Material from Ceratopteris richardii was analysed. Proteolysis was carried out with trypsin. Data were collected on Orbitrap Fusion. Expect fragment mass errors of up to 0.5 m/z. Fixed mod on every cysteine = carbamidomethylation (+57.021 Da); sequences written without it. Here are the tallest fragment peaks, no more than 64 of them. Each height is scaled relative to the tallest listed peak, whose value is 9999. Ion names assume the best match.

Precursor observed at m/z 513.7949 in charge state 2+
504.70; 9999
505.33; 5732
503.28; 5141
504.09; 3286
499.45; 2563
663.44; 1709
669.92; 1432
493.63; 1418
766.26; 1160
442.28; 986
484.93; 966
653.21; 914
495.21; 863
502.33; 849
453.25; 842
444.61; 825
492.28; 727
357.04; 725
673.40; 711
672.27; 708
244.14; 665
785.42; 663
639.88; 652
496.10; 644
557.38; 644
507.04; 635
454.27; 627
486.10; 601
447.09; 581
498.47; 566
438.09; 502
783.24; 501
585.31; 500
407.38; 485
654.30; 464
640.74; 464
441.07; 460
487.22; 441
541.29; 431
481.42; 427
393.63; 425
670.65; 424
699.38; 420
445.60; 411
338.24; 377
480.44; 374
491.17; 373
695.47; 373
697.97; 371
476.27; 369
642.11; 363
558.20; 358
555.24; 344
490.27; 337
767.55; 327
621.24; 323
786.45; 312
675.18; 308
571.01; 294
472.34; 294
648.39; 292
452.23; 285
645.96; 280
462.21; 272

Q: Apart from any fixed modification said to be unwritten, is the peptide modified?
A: No, none.

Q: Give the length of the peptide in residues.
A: Residues: 9.

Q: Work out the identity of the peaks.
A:
y2 +PK	244.14
y5 +AEI	557.38
y6 +D	672.27
y7 +L	785.42
b5	541.29
b7 +EI	783.24
b3-NH3	338.24
b4-H2O	452.23
b4-NH3	453.25
b6-NH3	653.21
b7-NH3	766.26
a4	442.28
prec-H2O++	504.70
y7 M+1	786.45

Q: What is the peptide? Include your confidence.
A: QLLDAEIPK (0.99)

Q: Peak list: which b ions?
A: b5 and b7.